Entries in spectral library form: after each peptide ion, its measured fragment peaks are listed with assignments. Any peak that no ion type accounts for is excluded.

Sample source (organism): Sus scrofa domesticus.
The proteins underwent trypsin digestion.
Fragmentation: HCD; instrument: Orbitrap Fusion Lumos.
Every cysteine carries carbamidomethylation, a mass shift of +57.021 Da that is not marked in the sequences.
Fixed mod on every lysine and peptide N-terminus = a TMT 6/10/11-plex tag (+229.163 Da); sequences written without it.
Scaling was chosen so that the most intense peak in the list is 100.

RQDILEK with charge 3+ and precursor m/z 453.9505
193.639 <5> = b(1)++ | 230.170 <100> = intact tag | 249.155 <3> = b(2)-NH3++
257.669 <4> = b(2)++ | 315.182 <63> = b(3)++ | 371.724 <3> = b(4)++
376.276 <33> = y(1) | 386.271 <6> = b(1) | 428.266 <3> = b(5)++
487.308 <5> = y(2)-H2O | 497.304 <6> = b(2)-NH3 | 505.319 <21> = y(2)
601.358 <4> = a(3) | 612.331 <35> = b(3)-NH3 | 618.402 <13> = y(3)
629.357 <13> = b(3) | 725.414 <8> = b(4)-NH3 | 731.485 <9> = y(4)
P(correct): 99%

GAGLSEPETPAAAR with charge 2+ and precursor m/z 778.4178
141.102 <8> = int(PA-CO) | 158.092 <16> = y(1)-NH3 | 169.097 <19> = int(PA)
175.119 <64> = y(1) | 199.108 <15> = int(TP) | 227.102 <28> = int(EP)
229.129 <14> = y(2)-NH3 | 230.170 <100> = intact tag | 240.134 <31> = int(PAA)
246.156 <10> = y(2) | 259.197 <15> = a(1) | 270.145 <9> = int(TPA)
287.192 <30> = b(1) | 300.167 <15> = y(3)-NH3 | 310.140 <18> = int(PET-H2O)
311.171 <17> = int(PAAA) | 328.150 <26> = int(PET) | 330.234 <21> = a(2)
341.182 <8> = int(TPAA) | 358.229 <23> = b(2) | 415.251 <38> = b(3)
468.256 <26> = y(5)-NH3 | 485.283 <34> = y(5) | 500.341 <33> = a(4)
528.336 <42> = b(4) | 586.331 <37> = y(6) | 587.373 <15> = a(5)
597.357 <12> = b(5)-H2O | 615.368 <47> = b(5) | 716.415 <37> = a(6)
726.400 <13> = b(6)-H2O | 744.410 <100> = b(6) | 795.399 <9> = y(8)-NH3
812.426 <88> = y(8) | 942.510 <14> = a(8) | 970.505 <24> = b(8)
1028.500 <14> = y(10) | 1053.541 <8> = b(9)-H2O | 1071.550 <13> = b(9)
1198.604 <9> = y(12) | 1269.641 <7> = y(13)
P(correct): 99%

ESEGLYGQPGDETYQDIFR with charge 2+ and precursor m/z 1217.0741
120.081 <17> = imm. F | 136.075 <29> = imm. Y | 158.092 <15> = y(1)-NH3
175.119 <64> = y(1) | 230.170 <100> = intact tag | 244.092 <15> = int(QD)
245.076 <6> = int(DE) | 270.108 <33> = int(PGD) | 274.103 <13> = int(SEG)
292.129 <11> = int(YQ) | 302.098 <5> = int(GDE) | 305.160 <25> = y(2)-NH3
322.187 <15> = y(2) | 331.217 <41> = a(1) | 357.176 <7> = int(QDI)
359.212 <55> = b(1) | 387.186 <6> = int(SEGL) | 399.150 <23> = int(PGDE)
407.155 <18> = int(YQD) | 418.248 <22> = a(2) | 435.271 <73> = y(3)
446.245 <27> = b(2) | 500.198 <8> = int(PGDET) | 508.204 <6> = int(TYQD)
547.292 <31> = a(3) | 550.297 <14> = y(4) | 575.287 <47> = b(3)
604.313 <10> = a(4) | 632.308 <99> = b(4) | 717.396 <50> = a(5)
745.392 <51> = b(5) | 841.418 <6> = y(6) | 880.459 <11> = a(6)
908.455 <19> = b(6) | 942.463 <12> = y(7) | 965.475 <17> = b(7)
1065.536 <9> = a(8) | 1071.507 <22> = y(8) | 1093.533 <16> = b(8)
1340.608 <13> = y(11)
P(correct): 99%

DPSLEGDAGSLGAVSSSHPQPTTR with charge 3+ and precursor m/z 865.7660
110.071 <25> = imm. H | 158.092 <7> = y(1)-NH3 | 171.113 <7> = int(LG)
175.119 <24> = y(1) | 225.098 <6> = int(SH) | 226.118 <16> = int(PQ)
230.170 <75> = intact tag | 235.118 <7> = int(HP) | 244.093 <6> = int(GDA)
259.140 <8> = y(2)-NH3 | 345.197 <53> = b(1) | 399.162 <6> = int(SSSH)
457.240 <28> = y(4)-NH3 | 474.266 <37> = y(4) | 511.271 <12> = b(3)-H2O
529.282 <37> = b(3) | 602.325 <6> = y(5) | 614.371 <23> = a(4)
624.355 <8> = b(4)-H2O | 642.366 <57> = b(4) | 682.352 <9> = y(6)-NH3
699.377 <100> = y(6) | 771.408 <36> = b(5) | 828.429 <12> = b(6)
836.436 <14> = y(7) | 923.467 <9> = y(8) | 925.445 <8> = b(7)-H2O
943.456 <75> = b(7) | 1010.499 <13> = y(9) | 1014.493 <16> = b(8)
1071.514 <16> = b(9) | 1097.531 <41> = y(10) | 1130.549 <12> = a(10)
1140.535 <35> = b(10)-H2O | 1158.547 <17> = b(10) | 1196.600 <15> = y(11)
1267.639 <6> = y(12) | 1324.658 <21> = y(13)
P(correct): 99%

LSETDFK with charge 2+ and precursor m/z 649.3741
120.081 <3> = imm. F | 230.170 <100> = intact tag | 315.259 <15> = a(1)
343.254 <19> = b(1) | 376.276 <26> = y(1) | 402.291 <3> = a(2)
430.286 <9> = b(2) | 523.344 <37> = y(2) | 531.334 <8> = a(3)
559.328 <14> = b(3) | 638.371 <6> = y(3) | 640.369 <3> = parent-H2O++
660.375 <5> = b(4) | 739.418 <8> = y(4) | 757.393 <3> = b(5)-H2O
775.402 <34> = b(5) | 868.460 <3> = y(5) | 894.476 <2> = a(6)
922.470 <5> = b(6) | 955.491 <16> = y(6)
P(correct): 99%

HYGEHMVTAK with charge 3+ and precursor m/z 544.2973
110.071 <56> = imm. H | 136.075 <6> = imm. Y | 230.170 <100> = intact tag
367.229 <15> = b(1) | 376.276 <65> = y(1) | 418.206 <6> = b(5)-H2O++
427.211 <33> = b(5)++ | 430.286 <16> = y(2)-NH3 | 447.312 <15> = y(2)
530.292 <7> = b(2) | 548.360 <31> = y(3) | 587.313 <14> = b(3)
647.428 <20> = y(4) | 688.361 <17> = a(4) | 716.356 <52> = b(4)
778.469 <9> = y(5) | 853.414 <7> = b(5)
P(correct): 99%